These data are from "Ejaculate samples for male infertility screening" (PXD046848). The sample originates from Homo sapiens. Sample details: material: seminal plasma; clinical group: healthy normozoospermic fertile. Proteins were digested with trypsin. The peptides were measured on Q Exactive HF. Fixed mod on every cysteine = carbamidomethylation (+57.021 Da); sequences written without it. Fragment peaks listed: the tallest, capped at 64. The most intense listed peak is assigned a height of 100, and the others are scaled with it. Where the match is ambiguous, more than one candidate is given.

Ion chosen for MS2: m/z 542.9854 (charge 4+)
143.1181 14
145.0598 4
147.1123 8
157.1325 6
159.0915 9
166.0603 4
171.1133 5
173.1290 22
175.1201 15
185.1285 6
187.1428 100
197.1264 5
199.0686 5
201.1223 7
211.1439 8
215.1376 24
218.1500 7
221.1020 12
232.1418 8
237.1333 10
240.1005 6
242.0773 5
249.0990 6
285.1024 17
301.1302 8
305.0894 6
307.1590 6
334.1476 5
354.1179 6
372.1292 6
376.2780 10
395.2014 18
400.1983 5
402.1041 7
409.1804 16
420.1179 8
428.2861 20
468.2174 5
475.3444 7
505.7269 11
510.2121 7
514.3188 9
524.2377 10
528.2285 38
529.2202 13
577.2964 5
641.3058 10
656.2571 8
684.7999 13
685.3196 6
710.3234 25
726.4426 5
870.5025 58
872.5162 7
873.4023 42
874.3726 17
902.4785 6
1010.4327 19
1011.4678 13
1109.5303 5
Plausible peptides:
1) M(ox)HSVGICGSDVHYWEYGR, 0.99
Calculated monoisotopic mass: 2167.9204 Da
Intensity explained: 39%
Cleavages seen: 14 of 17
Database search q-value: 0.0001
Protein match: Sorbitol dehydrogenase (SORD, Q00796)
Position in protein: 39-56
Protein's organism: Homo sapiens
Peak assignments: y1 +R at 175.1201, y2 +G at 232.1418, y3 +Y at 395.2014, y4 +E at 524.2377, y5 +W at 710.3234, y6 +Y at 873.4023, y7 +H at 1010.4327, y7^2 at 505.7269, y8 +V at 1109.5303, y11^2 +GSD at 684.7999, y12^3 +C at 510.2121, y17^2 at 1011.4678, b2 +M(ox)H at 285.1024, b3 +S at 372.1292, b5 +VG at 528.2285, b6 +I at 641.3058, b2-64 at 221.1020, b3-18 at 354.1179, internal CGS at 305.0894, internal VHY at 400.1983, internal CGSD at 420.1179, Imm-W at 159.0915